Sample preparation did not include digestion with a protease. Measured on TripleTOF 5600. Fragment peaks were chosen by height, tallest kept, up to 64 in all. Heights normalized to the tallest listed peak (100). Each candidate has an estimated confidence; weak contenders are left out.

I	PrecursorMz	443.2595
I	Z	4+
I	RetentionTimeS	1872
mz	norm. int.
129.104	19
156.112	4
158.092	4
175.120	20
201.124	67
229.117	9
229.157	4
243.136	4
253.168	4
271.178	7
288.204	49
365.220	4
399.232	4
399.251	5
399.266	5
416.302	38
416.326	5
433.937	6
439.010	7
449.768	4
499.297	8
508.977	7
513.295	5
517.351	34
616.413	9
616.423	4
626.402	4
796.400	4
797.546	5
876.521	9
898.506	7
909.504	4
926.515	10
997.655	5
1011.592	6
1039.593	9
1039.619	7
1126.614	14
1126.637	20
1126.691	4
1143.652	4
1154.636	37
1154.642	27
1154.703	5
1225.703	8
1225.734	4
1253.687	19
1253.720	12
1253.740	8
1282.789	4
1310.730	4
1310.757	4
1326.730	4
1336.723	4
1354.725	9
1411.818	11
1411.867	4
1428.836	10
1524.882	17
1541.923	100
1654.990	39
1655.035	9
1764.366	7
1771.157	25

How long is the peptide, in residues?
The peptide is 14 residues long.

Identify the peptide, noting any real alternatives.
DLLERLREEVTKLR
Est. probability: 90%

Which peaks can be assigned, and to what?
175.120: y(1) | 288.204: y(2) | 416.302: y(3) | 517.351: y(4) | 616.413: y(5) | 433.937: y(10)+++ | 1428.836: y(11) | 1541.923: y(12) | 1654.990: y(13) | 229.117: b(2) | 513.295: b(8)++ | 1154.636: b(9) | 1253.687: b(10) | 1354.725: b(11) | 158.092: y(1)-NH3 | 271.178: y(2)-NH3 | 399.266: y(3)-NH3 | 1126.637: y(9)-NH3 | 1282.789: y(10)-NH3 | 1411.818: y(11)-NH3 | 1524.882: y(12)-NH3 | 1336.723: b(11)-H2O | 201.124: a(2) | 1225.703: a(10) | 1326.730: a(11) | 439.010: p-NH3++++ | 243.136: internal LE | 399.232: internal LER